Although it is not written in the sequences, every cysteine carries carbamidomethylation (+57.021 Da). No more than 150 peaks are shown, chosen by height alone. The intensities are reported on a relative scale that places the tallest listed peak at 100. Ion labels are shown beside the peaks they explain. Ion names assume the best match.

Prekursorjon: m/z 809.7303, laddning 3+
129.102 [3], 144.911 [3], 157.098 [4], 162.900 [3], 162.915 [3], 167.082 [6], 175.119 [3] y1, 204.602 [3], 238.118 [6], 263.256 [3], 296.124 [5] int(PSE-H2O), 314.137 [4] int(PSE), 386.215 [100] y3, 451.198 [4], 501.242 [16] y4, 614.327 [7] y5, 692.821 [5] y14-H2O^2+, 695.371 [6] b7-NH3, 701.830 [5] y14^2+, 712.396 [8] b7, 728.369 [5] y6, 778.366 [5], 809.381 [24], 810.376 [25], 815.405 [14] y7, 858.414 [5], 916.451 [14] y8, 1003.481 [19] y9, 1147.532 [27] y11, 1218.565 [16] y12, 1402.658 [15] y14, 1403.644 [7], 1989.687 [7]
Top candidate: ILNTAQAPSEPSAGSSTSNIDPNR (secure, 99%)
Formula: C99H163N31O40
Matched intensity: 70%
Order not fixed by the main ion series: I1-A7, P8-E10, P11-S12, G14-S15, P22-N23

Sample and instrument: Organisms in this study: Spodoptera frugiperda and Trichoplusia ni. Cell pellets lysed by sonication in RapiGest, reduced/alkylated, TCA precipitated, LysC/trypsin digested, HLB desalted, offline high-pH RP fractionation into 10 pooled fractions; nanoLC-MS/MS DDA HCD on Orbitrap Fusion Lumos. Proteins were cut into peptides with trypsin. Fragment peaks have been charge-reduced to 1+ wherever their charge could be determined.